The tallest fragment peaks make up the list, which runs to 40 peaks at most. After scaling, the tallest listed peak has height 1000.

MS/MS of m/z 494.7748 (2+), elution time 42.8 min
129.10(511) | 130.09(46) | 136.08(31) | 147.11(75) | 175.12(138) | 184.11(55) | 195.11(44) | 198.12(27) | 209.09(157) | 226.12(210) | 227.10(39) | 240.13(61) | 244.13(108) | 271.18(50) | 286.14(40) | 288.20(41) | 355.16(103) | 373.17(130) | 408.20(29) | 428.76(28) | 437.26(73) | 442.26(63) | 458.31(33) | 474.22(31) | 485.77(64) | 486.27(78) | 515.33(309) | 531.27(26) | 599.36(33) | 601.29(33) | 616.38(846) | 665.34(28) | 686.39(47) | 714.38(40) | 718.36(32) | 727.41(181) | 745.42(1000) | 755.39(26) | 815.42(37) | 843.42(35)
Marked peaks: y1 +R (175.12), y2 +L (288.20), y4 +GI (458.31), y5 +G (515.33), y6 +T (616.38), y7 +E (745.42), y8(2+) +K (437.26), b2 +DK (244.13), b3 +E (373.17), b4 +T (474.22), y2-NH3 (271.18), y7-H2O (727.41), b2-H2O (226.12), b2-NH3 (227.10), b3-H2O (355.16), parent-H2O(2+) (485.77), parent-NH3(2+) (486.27)
Match: DKETGGILR
Reliability: near certain
Mods: none | Molecular formula: C41H73N13O15 | Calculated mass: 987.5349 Da | Mass error: +0.1 ppm | Share of listed intensity explained: 70% | Bond coverage: 7 of 8 | Protein match: Structural maintenance of chromosomes protein 2 (SMC2, O95347) | Location: 289-297 | Protein's organism: Homo sapiens | Order not shown by the fragments: G6-I7

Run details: The biological material was derived from Homo sapiens. Conditions of this sample: strain: HEK293T; material: cells; genotype: 3x-FLAG empty vector; treatment: anti-FLAG pull-down; extract: anti-FLAG immunoprecipitation. Protease used: trypsin. Instrument used: Orbitrap Fusion. Fragmentation used: HCD.